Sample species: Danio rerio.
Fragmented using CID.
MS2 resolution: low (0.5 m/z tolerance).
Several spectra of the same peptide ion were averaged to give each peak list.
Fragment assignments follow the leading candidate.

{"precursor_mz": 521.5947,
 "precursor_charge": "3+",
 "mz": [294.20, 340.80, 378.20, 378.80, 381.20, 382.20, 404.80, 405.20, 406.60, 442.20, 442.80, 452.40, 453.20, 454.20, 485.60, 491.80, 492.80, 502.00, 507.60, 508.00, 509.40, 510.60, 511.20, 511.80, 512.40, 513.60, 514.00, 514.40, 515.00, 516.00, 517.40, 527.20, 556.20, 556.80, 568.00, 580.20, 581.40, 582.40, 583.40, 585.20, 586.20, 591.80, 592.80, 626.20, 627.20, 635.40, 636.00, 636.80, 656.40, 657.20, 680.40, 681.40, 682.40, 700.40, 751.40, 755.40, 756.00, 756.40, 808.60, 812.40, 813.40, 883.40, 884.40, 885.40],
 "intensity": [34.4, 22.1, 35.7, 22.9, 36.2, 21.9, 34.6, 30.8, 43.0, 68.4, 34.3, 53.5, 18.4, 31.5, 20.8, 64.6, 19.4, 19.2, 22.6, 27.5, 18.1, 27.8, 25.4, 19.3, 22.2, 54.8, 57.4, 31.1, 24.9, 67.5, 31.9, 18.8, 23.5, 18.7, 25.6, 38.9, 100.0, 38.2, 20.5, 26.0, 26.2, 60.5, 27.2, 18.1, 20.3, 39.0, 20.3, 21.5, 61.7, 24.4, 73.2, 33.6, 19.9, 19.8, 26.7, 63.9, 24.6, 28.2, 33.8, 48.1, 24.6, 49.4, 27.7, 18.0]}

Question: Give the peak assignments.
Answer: y2 = 294.20, y3 = 381.20, y4 = 452.40, y5 = 581.40, y6 = 680.40, y6++ = 340.80, y7 = 751.40, y8 = 808.60, y8++ = 404.80, y9++ = 454.20, b6 = 585.20, b7 = 656.40, b8 = 755.40, b8++ = 378.20, b9 = 812.40, b9++ = 406.60, b10 = 883.40, b10++ = 442.20, b11++ = 491.80, b13++ = 591.80, b14++ = 635.40, precursor-H2O+++ = 516.00, y4 iso1 = 453.20, y5 iso1 = 582.40, y6 iso1 = 681.40, b9 iso1 = 813.40, b10 iso1 = 884.40

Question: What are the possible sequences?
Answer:
  DPSDAVAVGAVEASFK: 99%

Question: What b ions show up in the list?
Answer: b6, b7, b8, b9, b10, b11, b13 and b14.

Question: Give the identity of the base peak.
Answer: m/z 581.40: y5, the last 5 residues (EASFK), charge 1+.

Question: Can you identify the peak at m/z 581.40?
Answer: m/z 581.40 = y5; the last 5 residues (EASFK), charge 1+.

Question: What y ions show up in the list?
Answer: y2, y3, y4, y5, y6, y7, y8 and y9.